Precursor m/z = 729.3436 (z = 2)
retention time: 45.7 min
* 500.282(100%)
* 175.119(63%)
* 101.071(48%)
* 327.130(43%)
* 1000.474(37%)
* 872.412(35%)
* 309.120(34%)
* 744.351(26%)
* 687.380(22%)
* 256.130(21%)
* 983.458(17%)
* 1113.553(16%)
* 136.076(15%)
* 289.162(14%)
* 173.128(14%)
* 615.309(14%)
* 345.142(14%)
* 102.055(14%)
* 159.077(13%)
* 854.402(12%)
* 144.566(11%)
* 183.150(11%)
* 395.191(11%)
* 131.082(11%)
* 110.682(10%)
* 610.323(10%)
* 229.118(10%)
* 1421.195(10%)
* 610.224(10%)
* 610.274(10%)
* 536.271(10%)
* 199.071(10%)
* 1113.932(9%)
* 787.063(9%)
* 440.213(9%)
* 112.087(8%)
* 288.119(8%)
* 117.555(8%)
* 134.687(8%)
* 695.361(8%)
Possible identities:
1) ESQLQQEDPIDR, probability 0.99
Theoretical neutral mass: 1456.6794 Da
Protein match: Rab-GAP TBC domain-containing protein (rabgap1l, A0A8C4HNZ1)
Protein positions: 764-775
Protein's organism: Dicentrarchus labrax
Matched peaks:
* 500.282(100%) <y4>
* 175.119(63%) <y1>
* 101.071(48%) <imm Q>
* 327.130(43%) <b3-H2O>
* 1000.474(37%) <y8>
* 872.412(35%) <y7>
* 309.120(34%) <?>
* 744.351(26%) <y6>
* 687.380(22%) <?>
* 256.130(21%) <?>
* 983.458(17%) <?>
* 1113.553(16%) <y9>
* 136.076(15%) <?>
* 289.162(14%) <?>
* 173.128(14%) <?>
* 615.309(14%) <y5>
* 345.142(14%) <b3>
* 102.055(14%) <a1>
* 159.077(13%) <?>
* 854.402(12%) <y7-H2O>
* 144.566(11%) <?>
* 183.150(11%) <?>
* 395.191(11%) <?>
* 131.082(11%) <?>
* 110.682(10%) <?>
* 610.323(10%) <?>
* 229.118(10%) <int(ID)>
* 1421.195(10%) <?>
* 610.224(10%) <?>
* 610.274(10%) <?>
* 536.271(10%) <?>
* 199.071(10%) <b2-H2O>
* 1113.932(9%) <?>
* 787.063(9%) <?>
* 440.213(9%) <b4-H2O>
* 112.087(8%) <imm R-NH3>
* 288.119(8%) <?>
* 117.555(8%) <?>
* 134.687(8%) <?>
* 695.361(8%) <?>

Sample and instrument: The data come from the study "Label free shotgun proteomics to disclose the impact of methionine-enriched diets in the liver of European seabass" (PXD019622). The sample material stems from Dicentrarchus labrax. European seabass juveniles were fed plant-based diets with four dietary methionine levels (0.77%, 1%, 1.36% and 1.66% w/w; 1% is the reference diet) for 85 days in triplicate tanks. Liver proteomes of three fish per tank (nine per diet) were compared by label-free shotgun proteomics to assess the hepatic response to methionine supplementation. Recorded for this sample: material: liver; time: 85 days of feeding. Digestion: trypsin. Instrument: Q Exactive.